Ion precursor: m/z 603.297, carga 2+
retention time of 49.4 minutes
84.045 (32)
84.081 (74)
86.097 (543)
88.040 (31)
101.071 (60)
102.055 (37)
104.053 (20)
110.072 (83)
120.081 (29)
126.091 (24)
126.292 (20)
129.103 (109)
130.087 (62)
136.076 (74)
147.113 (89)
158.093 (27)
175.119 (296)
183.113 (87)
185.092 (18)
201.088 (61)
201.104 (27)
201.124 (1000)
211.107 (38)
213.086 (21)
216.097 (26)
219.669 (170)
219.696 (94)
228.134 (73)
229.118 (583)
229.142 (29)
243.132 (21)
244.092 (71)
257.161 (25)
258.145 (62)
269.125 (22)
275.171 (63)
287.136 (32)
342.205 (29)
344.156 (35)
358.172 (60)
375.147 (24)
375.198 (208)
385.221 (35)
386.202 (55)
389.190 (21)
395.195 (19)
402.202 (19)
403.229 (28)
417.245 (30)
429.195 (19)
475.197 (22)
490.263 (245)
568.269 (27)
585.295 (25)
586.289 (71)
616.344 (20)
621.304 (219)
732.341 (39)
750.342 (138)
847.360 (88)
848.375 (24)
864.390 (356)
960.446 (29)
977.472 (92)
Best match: DLLNEMSQQK (confidence 99%)
PTMs: none
Chemical formula: C49H84N14O19S
Matched intensity: 73%
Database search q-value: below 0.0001
From protein: Small ribosomal subunit protein mS39 (Ptcd3, A1Z9A8)
Organism: Drosophila melanogaster
Order not fixed by the main ion series: D1-L2
Fragment assignments: 84.045 -> imm. E-H2O | 84.081 -> imm. K-NH3 | 86.097 -> imm. L/I | 88.040 -> a1 | 101.071 -> imm. Q | 102.055 -> imm. E | 104.053 -> imm. M | 129.103 -> y1-H2O | 130.087 -> y1-NH3 | 147.113 -> y1 | 201.124 -> a2 | 211.107 -> b2-H2O | 216.097 -> internal SQ | 228.134 -> internal LN | 229.118 -> b2 | 244.092 -> internal NE | 257.161 -> y2-H2O | 258.145 -> y2-NH3 | 275.171 -> y2 | 342.205 -> b3 | 344.156 -> internal SQQ | 385.221 -> y3-H2O | 386.202 -> y3-NH3 | 403.229 -> y3 | 475.197 -> internal MSQQ | 490.263 -> y4 | 568.269 -> b5-NH3 | 585.295 -> b5 | 621.304 -> y5 | 732.341 -> y6-H2O | 750.342 -> y6 | 847.360 -> y7-NH3 | 864.390 -> y7 | 960.446 -> y8-NH3 | 977.472 -> y8

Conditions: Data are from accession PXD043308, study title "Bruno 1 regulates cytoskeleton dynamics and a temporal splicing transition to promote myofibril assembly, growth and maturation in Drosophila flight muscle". In terms of species, the sample is from Drosophila melanogaster. Experimental condition: material: flight muscle. The peptides come from proteins digested with trypsin. Instrument: Q Exactive HF (fragmentation by HCD).